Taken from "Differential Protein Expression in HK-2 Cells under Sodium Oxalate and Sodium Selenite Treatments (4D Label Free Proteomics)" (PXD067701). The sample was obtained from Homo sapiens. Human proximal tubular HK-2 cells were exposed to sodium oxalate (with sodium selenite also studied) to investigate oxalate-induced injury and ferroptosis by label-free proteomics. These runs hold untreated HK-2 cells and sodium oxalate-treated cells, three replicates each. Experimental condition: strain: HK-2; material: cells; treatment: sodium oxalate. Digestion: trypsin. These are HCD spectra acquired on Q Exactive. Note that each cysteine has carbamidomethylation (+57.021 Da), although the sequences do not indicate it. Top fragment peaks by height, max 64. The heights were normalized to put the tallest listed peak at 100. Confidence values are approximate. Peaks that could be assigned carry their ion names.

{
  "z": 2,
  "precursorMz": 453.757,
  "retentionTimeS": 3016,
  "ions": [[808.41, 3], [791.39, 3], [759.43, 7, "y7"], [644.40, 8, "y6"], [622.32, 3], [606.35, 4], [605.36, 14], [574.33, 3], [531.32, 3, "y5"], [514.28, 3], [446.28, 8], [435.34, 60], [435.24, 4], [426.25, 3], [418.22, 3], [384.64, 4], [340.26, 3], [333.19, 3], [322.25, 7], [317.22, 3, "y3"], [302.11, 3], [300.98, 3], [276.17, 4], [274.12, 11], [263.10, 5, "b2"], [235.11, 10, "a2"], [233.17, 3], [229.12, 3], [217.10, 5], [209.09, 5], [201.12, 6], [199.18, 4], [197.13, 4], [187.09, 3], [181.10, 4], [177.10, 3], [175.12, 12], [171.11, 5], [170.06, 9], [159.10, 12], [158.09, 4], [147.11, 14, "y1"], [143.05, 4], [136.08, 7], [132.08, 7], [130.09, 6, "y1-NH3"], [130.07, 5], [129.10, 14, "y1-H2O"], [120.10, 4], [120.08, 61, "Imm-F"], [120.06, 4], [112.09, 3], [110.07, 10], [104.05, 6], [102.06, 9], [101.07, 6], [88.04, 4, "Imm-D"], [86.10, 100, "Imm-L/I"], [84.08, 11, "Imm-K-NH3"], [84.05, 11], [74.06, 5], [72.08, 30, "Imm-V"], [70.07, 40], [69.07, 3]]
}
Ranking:
* FDLDVAVK | 75%
* something else | 25%